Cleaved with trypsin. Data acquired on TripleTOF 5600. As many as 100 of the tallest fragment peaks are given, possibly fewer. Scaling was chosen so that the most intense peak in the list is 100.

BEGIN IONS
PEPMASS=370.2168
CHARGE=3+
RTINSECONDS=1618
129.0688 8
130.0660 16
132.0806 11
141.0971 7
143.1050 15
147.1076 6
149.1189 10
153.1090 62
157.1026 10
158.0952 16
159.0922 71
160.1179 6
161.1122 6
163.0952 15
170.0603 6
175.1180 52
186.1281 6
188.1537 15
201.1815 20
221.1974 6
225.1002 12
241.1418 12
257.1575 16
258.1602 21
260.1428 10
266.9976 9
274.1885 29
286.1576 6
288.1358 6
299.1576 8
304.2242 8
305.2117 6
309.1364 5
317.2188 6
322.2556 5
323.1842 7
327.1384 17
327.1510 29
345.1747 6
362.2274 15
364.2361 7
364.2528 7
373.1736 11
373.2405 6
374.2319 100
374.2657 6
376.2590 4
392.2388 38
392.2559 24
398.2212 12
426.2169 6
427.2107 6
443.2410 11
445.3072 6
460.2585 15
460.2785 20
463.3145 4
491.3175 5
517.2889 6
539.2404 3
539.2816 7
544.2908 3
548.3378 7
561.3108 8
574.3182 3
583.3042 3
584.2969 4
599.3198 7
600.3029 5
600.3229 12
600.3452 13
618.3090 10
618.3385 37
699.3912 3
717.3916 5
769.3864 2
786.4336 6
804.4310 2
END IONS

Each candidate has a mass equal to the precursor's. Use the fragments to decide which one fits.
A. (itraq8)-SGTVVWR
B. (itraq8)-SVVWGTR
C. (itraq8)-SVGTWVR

C, (itraq8)-SVGTWVR. Matched b and y ions per candidate: 4 for A, 5 for B and 9 for C.

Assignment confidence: very high
Ion assignments:
y(1)-NH3: 158.0952
Imm-W: 159.0922
y(1): 175.1180
y(2)-NH3: 257.1575
y(2): 274.1885
whole tag: 305.2117
a(1): 364.2528
b(1): 392.2388
y(3)-NH3: 443.2410
y(3): 460.2585
a(2): 463.3145
b(2): 491.3175
y(4)-NH3: 544.2908
b(3): 548.3378
y(4): 561.3108
y(5)-H2O: 600.3229
y(5): 618.3385
y(6)-H2O: 699.3912
y(6): 717.3916